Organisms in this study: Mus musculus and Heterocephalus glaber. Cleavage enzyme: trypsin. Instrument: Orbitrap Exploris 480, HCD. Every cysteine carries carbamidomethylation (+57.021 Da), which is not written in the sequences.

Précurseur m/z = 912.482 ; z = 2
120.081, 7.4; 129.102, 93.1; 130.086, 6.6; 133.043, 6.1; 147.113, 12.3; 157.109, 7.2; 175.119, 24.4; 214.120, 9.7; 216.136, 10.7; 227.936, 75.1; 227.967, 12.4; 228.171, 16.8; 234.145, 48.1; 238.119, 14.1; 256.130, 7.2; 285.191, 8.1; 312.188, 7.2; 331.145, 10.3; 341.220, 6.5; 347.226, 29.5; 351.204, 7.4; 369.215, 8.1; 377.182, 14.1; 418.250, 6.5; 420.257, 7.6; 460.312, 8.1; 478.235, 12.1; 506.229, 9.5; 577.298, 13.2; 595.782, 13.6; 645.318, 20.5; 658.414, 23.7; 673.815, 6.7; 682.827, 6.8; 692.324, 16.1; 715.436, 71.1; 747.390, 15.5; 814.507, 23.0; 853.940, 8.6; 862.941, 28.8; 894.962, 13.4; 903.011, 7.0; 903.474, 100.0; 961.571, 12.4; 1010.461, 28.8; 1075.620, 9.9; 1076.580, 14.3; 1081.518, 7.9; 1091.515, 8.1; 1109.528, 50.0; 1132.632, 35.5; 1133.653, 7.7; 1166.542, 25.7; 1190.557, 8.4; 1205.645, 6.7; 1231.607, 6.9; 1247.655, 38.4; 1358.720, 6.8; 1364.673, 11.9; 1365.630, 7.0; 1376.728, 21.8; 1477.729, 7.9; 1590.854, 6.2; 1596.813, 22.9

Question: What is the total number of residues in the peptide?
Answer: 17 residues.

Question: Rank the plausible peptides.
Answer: VKGYEN[Deamidated]GNFVGPTIISK
Estimated confidence: 0.99
Other contenders: nothing close

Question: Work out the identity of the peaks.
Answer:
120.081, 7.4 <Imm-F>; 129.102, 93.1 <y_1-H2O>; 130.086, 6.6 <y_1-NH3>; 133.043, 6.1 <?>; 147.113, 12.3 <y_1>; 157.109, 7.2 <?>; 175.119, 24.4 <?>; 214.120, 9.7 <?>; 216.136, 10.7 <y_2-H2O>; 227.936, 75.1 <?>; 227.967, 12.4 <?>; 228.171, 16.8 <b_2>; 234.145, 48.1 <y_2>; 238.119, 14.1 <int. GPT-H2O>; 256.130, 7.2 <int. GPT>; 285.191, 8.1 <b_3>; 312.188, 7.2 <?>; 331.145, 10.3 <?>; 341.220, 6.5 <?>; 347.226, 29.5 <y_3>; 351.204, 7.4 <?>; 369.215, 8.1 <int. GPTI>; 377.182, 14.1 <?>; 418.250, 6.5 <?>; 420.257, 7.6 <?>; 460.312, 8.1 <y_4>; 478.235, 12.1 <?>; 506.229, 9.5 <?>; 577.298, 13.2 <b_5>; 595.782, 13.6 <?>; 645.318, 20.5 <?>; 658.414, 23.7 <y_6>; 673.815, 6.7 <b_13-H2O^2>; 682.827, 6.8 <b_13^2>; 692.324, 16.1 <b_6>; 715.436, 71.1 <y_7>; 747.390, 15.5 <?>; 814.507, 23.0 <y_8>; 853.940, 8.6 <y_16-H2O^2>; 862.941, 28.8 <y_16^2>; 894.962, 13.4 <?>; 903.011, 7.0 <?>; 903.474, 100.0 <prec-H2O^2>; 961.571, 12.4 <y_9>; 1010.461, 28.8 <b_9>; 1075.620, 9.9 <y_10>; 1076.580, 14.3 <?>; 1081.518, 7.9 <?>; 1091.515, 8.1 <b_10-H2O>; 1109.528, 50.0 <b_10>; 1132.632, 35.5 <y_11>; 1133.653, 7.7 <?>; 1166.542, 25.7 <b_11>; 1190.557, 8.4 <?>; 1205.645, 6.7 <?>; 1231.607, 6.9 <?>; 1247.655, 38.4 <y_12>; 1358.720, 6.8 <?>; 1364.673, 11.9 <b_13>; 1365.630, 7.0 <?>; 1376.728, 21.8 <y_13>; 1477.729, 7.9 <b_14>; 1590.854, 6.2 <?>; 1596.813, 22.9 <y_15>

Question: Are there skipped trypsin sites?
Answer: The number of missed sites is 1: after K2.

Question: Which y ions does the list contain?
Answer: y1, y2, y3, y4, y6, y7, y8, y9, y10, y11, y12, y13, y15 and y16.

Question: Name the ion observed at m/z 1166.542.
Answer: That's b_11 at m/z 1166.542, in other words the first 11 residues (VKGYENGNFVG), charge 1+.